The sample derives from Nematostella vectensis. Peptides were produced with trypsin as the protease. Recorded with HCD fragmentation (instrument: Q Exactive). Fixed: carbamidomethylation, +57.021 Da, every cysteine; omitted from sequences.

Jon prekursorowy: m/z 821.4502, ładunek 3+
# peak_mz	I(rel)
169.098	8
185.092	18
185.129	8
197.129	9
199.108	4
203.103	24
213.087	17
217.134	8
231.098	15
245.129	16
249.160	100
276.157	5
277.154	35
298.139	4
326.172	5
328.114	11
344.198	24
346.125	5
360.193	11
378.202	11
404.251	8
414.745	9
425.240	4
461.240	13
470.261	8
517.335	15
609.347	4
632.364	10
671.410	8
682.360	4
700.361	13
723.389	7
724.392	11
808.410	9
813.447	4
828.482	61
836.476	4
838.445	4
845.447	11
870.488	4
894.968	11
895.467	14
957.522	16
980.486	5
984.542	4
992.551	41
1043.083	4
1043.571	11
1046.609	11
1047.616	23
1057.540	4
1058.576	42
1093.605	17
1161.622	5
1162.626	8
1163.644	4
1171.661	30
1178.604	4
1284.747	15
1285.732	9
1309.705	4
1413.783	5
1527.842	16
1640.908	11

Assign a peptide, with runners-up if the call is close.
YLTTPFVLNELLTEPVDLKEK (0.99)

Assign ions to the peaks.
a2 249.160 | y7 828.482 | y9 1058.576 | y17^2+ 992.551 | b2 277.154 | y10 1171.661 | TT internal 203.103 | PFV internal 344.198 | TT-H2O internal 185.092 | y19^2+ 1093.605 | TE-H2O internal 213.087 | y13 1527.842 | PF internal 245.129 | y8 957.522 | y11 1284.747 | y4 517.335 | TE internal 231.098 | b4-H2O 461.240 | b3-H2O 360.193 | b3 378.202 | y14 1640.908 | y5 632.364 | y7^2+ 414.745 | PV internal 197.129 | y8-H2O^2+ 470.261 | PF-CO internal 217.134 | y3 404.251 | y2 276.157 | y12 1413.783 | EPV internal 326.172 | y15^2+ 870.488 | TP internal 199.108 | y18^2+ 1043.083 | PVDL internal 425.240 | b10 1178.604

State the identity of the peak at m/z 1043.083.
You are looking at y18^2+ at m/z 1043.083, which corresponds to the last 18 residues (TPFVLNELLTEPVDLKEK), charge 2+.

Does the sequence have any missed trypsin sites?
Yes: after K19 (1 in all).

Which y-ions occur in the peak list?
y2, y3, y4, y5, y7, y8, y9, y10, y11, y12, y13, y14, y15, y17, y18 and y19.

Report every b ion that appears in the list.
b2, b3 and b10.